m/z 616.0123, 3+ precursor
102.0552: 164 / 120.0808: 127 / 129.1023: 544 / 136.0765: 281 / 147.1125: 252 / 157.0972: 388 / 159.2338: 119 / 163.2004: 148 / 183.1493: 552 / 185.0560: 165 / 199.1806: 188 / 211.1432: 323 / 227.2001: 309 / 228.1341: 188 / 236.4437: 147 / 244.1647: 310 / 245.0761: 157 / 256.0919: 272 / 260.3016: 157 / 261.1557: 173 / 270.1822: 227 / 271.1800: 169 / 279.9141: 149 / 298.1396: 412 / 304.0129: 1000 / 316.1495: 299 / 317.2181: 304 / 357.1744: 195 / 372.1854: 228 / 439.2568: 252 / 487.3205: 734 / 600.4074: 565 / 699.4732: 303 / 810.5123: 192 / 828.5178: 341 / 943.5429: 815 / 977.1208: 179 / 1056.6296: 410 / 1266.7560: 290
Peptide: DSIYTPIIDEVLGLGLK 99%
Modified residues: none
Formula: C85H140N18O27
Error: +0.8 ppm
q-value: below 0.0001
Neutral mass: 1845.015 Da
Order not fixed by the main ion series: D1-I3, Y4-T5, P6-I7, G13-L14, G15-L16
Ions assigned:
- y1, 147.1125
- y3, 317.2181
- y5, 487.3205
- y5++, 244.1647
- y6, 600.4074
- y7, 699.4732
- y8, 828.5178
- y9, 943.5429
- y10, 1056.6296
- y12, 1266.7560
- b3, 316.1495
- y1-H2O, 129.1023
- y8-H2O, 810.5123
- b2-H2O, 185.0560
- b3-H2O, 298.1396
- PI-CO internal, 183.1493
- PI internal, 211.1432
- GLG internal, 228.1341
- DE internal, 245.0761
- VLG internal, 270.1822
- PIID internal, 439.2568
- imm. E, 102.0552
- imm. Y, 136.0765

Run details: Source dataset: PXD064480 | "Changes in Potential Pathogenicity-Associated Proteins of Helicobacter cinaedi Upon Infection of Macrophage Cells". Derived from Helicobacter cinaedi CCUG 18818 = ATCC BAA-847. Sample conditions: strain: ATCC BAA-847. Protease: trypsin. Instrument = Q Exactive HF.